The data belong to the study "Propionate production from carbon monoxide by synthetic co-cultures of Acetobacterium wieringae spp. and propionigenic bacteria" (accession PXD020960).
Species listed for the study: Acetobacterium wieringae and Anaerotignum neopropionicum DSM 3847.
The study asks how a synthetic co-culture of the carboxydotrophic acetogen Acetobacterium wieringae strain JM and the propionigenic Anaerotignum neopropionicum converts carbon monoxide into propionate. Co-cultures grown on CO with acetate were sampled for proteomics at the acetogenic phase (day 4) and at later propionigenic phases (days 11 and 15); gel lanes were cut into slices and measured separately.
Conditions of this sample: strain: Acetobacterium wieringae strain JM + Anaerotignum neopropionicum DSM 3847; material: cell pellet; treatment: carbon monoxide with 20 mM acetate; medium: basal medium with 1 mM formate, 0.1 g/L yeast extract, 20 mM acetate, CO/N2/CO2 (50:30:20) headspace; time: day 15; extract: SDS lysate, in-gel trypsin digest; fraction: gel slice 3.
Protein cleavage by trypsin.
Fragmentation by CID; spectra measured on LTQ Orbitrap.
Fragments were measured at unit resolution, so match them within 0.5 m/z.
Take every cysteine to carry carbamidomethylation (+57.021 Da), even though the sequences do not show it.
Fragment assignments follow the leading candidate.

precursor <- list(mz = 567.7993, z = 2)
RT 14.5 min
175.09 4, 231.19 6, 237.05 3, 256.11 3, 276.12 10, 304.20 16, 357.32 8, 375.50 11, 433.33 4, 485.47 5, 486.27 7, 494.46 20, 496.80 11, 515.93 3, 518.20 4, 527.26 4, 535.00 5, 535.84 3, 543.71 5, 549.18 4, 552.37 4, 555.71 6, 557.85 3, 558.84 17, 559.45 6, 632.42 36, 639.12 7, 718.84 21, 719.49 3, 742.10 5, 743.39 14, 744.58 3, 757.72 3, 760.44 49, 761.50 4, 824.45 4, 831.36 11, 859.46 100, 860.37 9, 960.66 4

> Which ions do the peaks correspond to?
175.09 [y1]; 276.12 [b2]; 304.20 [y2]; 357.32 [b3-18]; 375.50 [b3]; 433.33 [y3]; 486.27 [b4-17]; 494.46 [y8^2]; 558.84 [precursor-18^2]; 632.42 [y5]; 743.39 [y6-17]; 744.58 [y6-17 M+1]; 760.44 [y6]; 761.50 [y6 M+1]; 831.36 [b7]; 859.46 [y7]; 860.37 [y7 M+1]; 960.66 [b8]

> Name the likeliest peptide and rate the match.
FKVQAQEER
Certainty: 99%

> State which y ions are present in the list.
y1, y2, y3, y5, y6, y7 and y8.

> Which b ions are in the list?
b2, b3, b7 and b8.